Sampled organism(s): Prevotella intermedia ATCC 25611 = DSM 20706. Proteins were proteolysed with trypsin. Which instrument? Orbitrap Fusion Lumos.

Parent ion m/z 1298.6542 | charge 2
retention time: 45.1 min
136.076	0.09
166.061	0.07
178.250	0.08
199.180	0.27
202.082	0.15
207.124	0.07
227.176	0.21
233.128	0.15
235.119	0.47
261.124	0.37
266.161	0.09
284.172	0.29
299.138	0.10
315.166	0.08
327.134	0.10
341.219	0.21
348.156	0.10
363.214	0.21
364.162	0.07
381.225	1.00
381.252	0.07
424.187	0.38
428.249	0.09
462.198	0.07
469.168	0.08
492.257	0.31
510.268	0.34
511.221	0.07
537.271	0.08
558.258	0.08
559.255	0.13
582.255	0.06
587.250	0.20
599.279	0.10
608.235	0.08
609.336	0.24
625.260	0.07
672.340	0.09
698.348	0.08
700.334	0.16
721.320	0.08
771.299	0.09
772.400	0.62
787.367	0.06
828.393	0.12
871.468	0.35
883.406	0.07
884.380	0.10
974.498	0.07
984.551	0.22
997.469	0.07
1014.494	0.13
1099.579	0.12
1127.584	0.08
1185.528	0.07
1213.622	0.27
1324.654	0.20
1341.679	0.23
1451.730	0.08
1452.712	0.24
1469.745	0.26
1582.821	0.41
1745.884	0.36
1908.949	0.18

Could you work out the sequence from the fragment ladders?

The precursor is at m/z 1298.6542, its charge is 2+, and its neutral mass is 2595.294 Da.

y series, reading in from the C-terminus, initial value water plus a proton (19.018):
y2 284.172: +265.154 = a gap (could be H + K, in either order)
y3 381.225: +97.053 = P
y4 510.268: +129.043 = E
y5 609.336: +99.068 = V
y6 772.400: +163.064 = Y
y7 871.468: +99.068 = V
y8 984.551: +113.083 = L/I
y9 1099.579: +115.028 = D
y10 1213.622: +114.043 = N
y11 1341.679: +128.057 = Q
y12 1469.745: +128.066 = Q
y13 1582.821: +113.076 = L/I
y14 1745.884: +163.063 = Y
y15 1908.949: +163.065 = Y
What remains between the final y ion and the whole peptide (MH+)? 687.35 = an unassigned stretch

b series, N-terminal end first, starting from the mass of a proton (1.007):
b2 227.176: +226.169 = possibly L/I + L/I
b3 341.219: +114.043 = N
b4 428.249: +87.030 = S
b? 1014.494: +586.245 = an unassigned stretch
b? 1127.584: +113.090 = L/I

b 428.249 plus y 1908.949 differs from the neutral mass plus two protons by 260.11 = a gap (could be L/I + M(+15.99), or P + Y, in either order)

The steps fix {226.169}NS{260.11}YYLQQNDLVYVEP{265.154}, where a mass stands for residues that they leave open. L is written for L/I.

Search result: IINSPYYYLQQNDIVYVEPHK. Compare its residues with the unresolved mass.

II weighs 226.168, for the gap of 226.169.
PY weighs 260.116, for the gap of 260.11.
HK weighs 265.154, for the gap of 265.154.
Total: 2595.301 Da calculated, 2595.294 Da from the precursor.

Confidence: secure, 99%
What each peak is: imm. Y at 136.076, a2 at 199.180, NS internal at 202.082, PH-CO internal at 207.124, b2 at 227.176, PY-CO internal at 233.128, PH internal at 235.119, PY internal at 261.124, y2-H2O at 266.161, y2 at 284.172, NSP internal at 299.138, INS internal at 315.166, YY internal at 327.134, b3 at 341.219, SPY internal at 348.156, y3-H2O at 363.214, EPH internal at 364.162, y3 at 381.225, PYY internal at 424.187, b4 at 428.249, NSPY internal at 462.198, y4-H2O at 492.257, y4 at 510.268, SPYY internal at 511.221, PYYY internal at 587.250, y5 at 609.336, PYYYL internal at 700.334, y6 at 772.400, PYYYLQ internal at 828.393, y7 at 871.468, y8 at 984.551, b8-NH3 at 997.469, b8 at 1014.494, y9 at 1099.579, b9 at 1127.584, y10 at 1213.622, y11-NH3 at 1324.654, y11 at 1341.679, y12-H2O at 1451.730, y12-NH3 at 1452.712, y12 at 1469.745, y13 at 1582.821, y14 at 1745.884, y15 at 1908.949